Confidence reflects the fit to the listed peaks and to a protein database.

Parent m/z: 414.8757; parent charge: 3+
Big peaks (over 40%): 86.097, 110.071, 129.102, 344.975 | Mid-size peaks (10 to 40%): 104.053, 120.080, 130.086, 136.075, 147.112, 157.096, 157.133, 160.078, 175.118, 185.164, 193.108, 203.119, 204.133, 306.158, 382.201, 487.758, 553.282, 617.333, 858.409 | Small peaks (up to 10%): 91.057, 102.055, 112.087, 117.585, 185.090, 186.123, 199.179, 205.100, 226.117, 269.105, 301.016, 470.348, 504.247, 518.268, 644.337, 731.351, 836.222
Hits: {"HMVGNRIEMR": 0.90}
Chemical formula: C50H87N19O14S2; Precursor error: -5.5 ppm; Matched intensity: 38%; Bonds covered: 4 of 9; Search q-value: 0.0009; Taxon: Nitrospira moscoviensis; Neutral mass: 1241.605 Da; Residues whose order the peaks leave open: V3-E8
Identified fragments: y1 (175.118) | y2 (306.158) | y8^2 (487.758) | y9^2 (553.282) | b2 (269.105) | L/I immonium (86.097) | E immonium (102.055) | M immonium (104.053) | H immonium (110.071) | R-NH3 immonium (112.087)

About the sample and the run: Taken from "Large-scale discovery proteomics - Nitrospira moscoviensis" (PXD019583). This sample is of Nitrospira moscoviensis origin. Conditions of this sample: run type: fraction series; strain: M-1; genome: NZ_CP011801.1; material: cells; medium: NOB mineral salts medium with nitrite; setting: membrane bioreactor, steady state; extract: soluble protein fraction, high pH reversed-phase fractionated; fraction: high pH fraction 4. The protein sample was treated with trypsin for digestion. Which instrument? Q Exactive.